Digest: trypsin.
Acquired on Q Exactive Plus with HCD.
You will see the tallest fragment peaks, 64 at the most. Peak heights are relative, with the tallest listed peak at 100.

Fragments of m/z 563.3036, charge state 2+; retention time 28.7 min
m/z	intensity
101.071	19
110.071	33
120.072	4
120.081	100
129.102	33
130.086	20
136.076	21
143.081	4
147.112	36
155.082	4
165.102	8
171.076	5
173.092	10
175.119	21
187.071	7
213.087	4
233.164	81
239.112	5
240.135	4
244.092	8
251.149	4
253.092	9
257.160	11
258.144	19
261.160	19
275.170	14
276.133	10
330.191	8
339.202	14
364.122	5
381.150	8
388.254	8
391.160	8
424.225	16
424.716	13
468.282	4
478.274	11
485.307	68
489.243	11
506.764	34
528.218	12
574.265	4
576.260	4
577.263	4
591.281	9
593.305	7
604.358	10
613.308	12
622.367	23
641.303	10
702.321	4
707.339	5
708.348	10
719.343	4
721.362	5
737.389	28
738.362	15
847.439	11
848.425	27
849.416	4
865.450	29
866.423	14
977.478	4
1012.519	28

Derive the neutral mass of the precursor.
Take the m/z, subtract 1.00728, multiply what remains by 2, and you get 1124.593 Da.

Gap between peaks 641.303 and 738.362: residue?
Spacing 97.059 -> proline (P), residue mass 97.053.

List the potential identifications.
IFQDHPLQK [near certain, 99%]

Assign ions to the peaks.
101.071 [immonium Q], 110.071 [immonium H], 120.081 [immonium F], 129.102 [y1-H2O], 130.086 [y1-NH3], 147.112 [y1], 233.164 [a2], 244.092 [QD internal], 253.092 [DH internal], 257.160 [y2-H2O], 258.144 [y2-NH3], 261.160 [b2], 275.170 [y2], 276.133 [FQ internal], 339.202 [PLQ internal], 381.150 [QDH internal], 388.254 [y3], 391.160 [FQD internal], 424.225 [y7-H2O^2+], 424.716 [y7-NH3^2+], 468.282 [y4-NH3], 485.307 [y4], 506.764 [y8^2+], 528.218 [FQDH internal], 613.308 [a5], 622.367 [y5], 641.303 [b5], 737.389 [y6], 738.362 [b6], 847.439 [y7-H2O], 848.425 [y7-NH3], 865.450 [y7], 1012.519 [y8]

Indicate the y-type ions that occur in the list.
y1, y2, y3, y4, y5, y6, y7 and y8.